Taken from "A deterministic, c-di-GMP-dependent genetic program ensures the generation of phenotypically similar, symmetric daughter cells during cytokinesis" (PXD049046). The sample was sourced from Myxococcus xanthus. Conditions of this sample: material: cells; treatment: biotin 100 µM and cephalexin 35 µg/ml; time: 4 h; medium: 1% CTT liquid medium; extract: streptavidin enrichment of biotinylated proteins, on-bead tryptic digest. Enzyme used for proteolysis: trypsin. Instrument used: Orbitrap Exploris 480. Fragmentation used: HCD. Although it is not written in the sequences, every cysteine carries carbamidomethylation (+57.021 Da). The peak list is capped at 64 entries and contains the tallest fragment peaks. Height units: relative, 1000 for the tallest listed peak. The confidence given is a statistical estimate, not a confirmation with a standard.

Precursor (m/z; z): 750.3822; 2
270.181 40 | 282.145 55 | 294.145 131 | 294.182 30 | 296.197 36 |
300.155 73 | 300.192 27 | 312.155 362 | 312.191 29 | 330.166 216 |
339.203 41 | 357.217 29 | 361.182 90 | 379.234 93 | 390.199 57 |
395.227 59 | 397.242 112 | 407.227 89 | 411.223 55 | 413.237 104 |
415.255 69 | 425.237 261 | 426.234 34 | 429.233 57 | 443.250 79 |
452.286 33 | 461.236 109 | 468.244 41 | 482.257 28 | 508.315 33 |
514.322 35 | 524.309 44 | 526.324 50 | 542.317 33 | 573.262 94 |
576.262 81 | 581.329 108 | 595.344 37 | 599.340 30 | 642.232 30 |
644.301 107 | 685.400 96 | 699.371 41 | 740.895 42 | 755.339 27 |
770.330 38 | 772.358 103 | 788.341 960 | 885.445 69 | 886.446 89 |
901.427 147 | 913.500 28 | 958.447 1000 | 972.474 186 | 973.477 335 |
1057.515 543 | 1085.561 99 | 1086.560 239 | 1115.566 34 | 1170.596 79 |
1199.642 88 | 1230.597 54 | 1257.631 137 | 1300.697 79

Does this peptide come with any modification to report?
No modifications to list.

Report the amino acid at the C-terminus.
K, lysine.

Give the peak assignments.
ion	m/z
y4	390.20
y5 +A	461.24
y6 +D	576.26
y8 +PD	788.34
y9 +L	901.43
y10 +G	958.45
y11 +V	1057.52
y12 +I	1170.60
y13 +S	1257.63
b3 +ELS	330.17
b4 +I	443.25
b5 +V	542.32
b6 +G	599.34
y8-18	770.33
b3-18	312.16
b4-18	425.24
b5-18	524.31
b6-18	581.33
a4	415.26
a5	514.32
int. IVG	270.18
int. SIV	300.19

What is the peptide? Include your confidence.
ELSIVGLPDDAGGEK [firm, 99%]
Probable co-eluting peptide: TPTLLSLQAPDGER [z=2] - b3 300.16, y3 361.18, b4 413.24, b5 526.32, y5 573.26, y6 644.30, y7 772.36, y8 885.45, y9 972.47, y10 1085.56